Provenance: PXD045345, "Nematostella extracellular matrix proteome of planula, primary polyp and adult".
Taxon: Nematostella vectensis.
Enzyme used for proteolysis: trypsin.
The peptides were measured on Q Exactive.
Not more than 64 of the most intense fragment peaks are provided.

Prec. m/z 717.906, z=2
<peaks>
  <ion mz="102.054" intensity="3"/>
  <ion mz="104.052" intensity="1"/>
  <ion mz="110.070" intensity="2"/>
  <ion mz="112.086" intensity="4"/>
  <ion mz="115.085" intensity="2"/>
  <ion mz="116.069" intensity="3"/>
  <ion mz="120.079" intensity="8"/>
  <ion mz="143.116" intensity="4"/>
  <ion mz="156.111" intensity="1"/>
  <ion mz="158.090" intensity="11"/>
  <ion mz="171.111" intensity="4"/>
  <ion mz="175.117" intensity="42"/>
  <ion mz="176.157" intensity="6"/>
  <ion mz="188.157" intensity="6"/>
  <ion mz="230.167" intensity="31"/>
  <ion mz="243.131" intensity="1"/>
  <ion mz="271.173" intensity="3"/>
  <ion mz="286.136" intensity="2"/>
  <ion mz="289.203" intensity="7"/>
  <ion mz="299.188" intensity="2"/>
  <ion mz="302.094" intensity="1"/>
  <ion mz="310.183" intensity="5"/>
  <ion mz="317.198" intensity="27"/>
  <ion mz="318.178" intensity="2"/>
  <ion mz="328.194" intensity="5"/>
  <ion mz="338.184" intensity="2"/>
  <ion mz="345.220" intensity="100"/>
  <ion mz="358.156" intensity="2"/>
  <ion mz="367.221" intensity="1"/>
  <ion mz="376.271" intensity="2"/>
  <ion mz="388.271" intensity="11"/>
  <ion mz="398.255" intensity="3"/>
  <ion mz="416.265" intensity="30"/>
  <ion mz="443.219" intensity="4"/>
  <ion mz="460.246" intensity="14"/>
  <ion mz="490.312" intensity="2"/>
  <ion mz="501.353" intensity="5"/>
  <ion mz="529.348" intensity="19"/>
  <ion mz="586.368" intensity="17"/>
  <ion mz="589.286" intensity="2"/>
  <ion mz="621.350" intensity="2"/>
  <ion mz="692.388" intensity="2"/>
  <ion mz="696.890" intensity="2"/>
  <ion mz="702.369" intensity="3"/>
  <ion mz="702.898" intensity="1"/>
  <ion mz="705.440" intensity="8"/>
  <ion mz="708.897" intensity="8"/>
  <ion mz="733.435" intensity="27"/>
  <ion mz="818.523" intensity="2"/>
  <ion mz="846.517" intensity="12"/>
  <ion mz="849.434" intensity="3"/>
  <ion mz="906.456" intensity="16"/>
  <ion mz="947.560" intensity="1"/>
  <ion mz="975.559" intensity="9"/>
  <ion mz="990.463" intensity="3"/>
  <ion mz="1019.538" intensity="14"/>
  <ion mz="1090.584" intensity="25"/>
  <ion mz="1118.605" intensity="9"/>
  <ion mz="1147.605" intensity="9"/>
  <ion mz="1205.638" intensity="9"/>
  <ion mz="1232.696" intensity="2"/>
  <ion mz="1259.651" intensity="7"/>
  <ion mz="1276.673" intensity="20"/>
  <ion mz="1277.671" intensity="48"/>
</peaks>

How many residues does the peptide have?
The peptide has 11 residues.

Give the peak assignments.
102.05 is immonium E, 112.09 is immonium R-NH3, 120.08 is immonium F, 143.12 is internal IG-CO, 158.09 is y1-NH3+, 171.11 is internal IG, 175.12 is y1+, 230.17 is tag ion, 243.13 is internal LE, 271.17 is y2-NH3+, 286.14 is internal DGL, 289.20 is a1+, 302.09 is internal EDG, 317.20 is b1+, 318.18 is internal IGF, 328.19 is y3-NH3+, 345.22 is y3+, 358.16 is internal LED, 388.27 is a2+, 398.26 is b2-H2O+, 416.27 is b2+, 443.22 is y4-NH3+, 460.25 is y4+, 501.35 is a3+, 529.35 is b3+, 586.37 is b4+, 589.29 is y5+, 702.37 is y6+, 705.44 is a5+, 708.90 is prec-H2O++, 733.44 is b5+, 818.52 is a6+, 846.52 is b6+, 849.43 is y7+, 906.46 is y8+, 947.56 is a7+, 975.56 is b7+, 1019.54 is y9+, 1090.58 is b8+, 1118.61 is y10+, 1147.61 is b9+

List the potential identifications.
[TMT6plex]-SVIGFLEDGLR (99%)

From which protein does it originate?
Exocyst complex component 8 (NEMVEDRAFT_v1g239067, A7RL74), residues 607 to 617.

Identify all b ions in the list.
b1, b2, b3, b4, b5, b6, b7, b8 and b9.